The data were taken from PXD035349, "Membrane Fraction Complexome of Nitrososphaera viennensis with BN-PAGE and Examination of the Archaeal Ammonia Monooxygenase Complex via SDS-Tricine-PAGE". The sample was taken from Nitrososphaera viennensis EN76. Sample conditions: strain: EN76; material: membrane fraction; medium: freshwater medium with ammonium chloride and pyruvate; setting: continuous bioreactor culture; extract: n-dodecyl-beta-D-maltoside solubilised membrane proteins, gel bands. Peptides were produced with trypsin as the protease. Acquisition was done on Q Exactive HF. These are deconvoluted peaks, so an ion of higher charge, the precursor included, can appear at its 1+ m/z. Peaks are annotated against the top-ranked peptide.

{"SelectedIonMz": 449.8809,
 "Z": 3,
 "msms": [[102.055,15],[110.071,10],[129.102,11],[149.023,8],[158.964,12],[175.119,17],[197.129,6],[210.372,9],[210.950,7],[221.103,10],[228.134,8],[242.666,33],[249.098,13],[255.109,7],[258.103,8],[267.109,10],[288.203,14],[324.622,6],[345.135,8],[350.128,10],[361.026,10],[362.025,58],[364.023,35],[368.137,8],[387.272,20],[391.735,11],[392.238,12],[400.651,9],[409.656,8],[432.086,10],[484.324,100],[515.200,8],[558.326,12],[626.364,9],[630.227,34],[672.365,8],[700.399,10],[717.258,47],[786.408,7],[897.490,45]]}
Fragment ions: 102.06 [a1], 110.07 [imm H], 175.12 [y1], 197.13 [int(PV)], 242.67 [y4^2+], 249.10 [b2-H2O], 258.10 [b4-H2O^2+], 267.11 [b2], 288.20 [y2], 324.62 [b5^2+], 368.14 [b6^2+], 387.27 [y3], 484.32 [y4], 515.20 [b4-H2O], 630.23 [b5-H2O], 700.40 [y6], 717.26 [b6-H2O]
Plausible peptides:
1. EHEHDSEPVLR (very strong, 99%)
Modified residues: none; Calculated monoisotopic mass: 1346.6215 Da; Error: -0.5 ppm; Intensity explained: 53%; Bonds covered: 7 of 10; From protein: Putative blue (Type 1) copper domain protein (NVIE_027550, A0A060HVG4); Position in protein: 6-16; Taxon: Nitrososphaera viennensis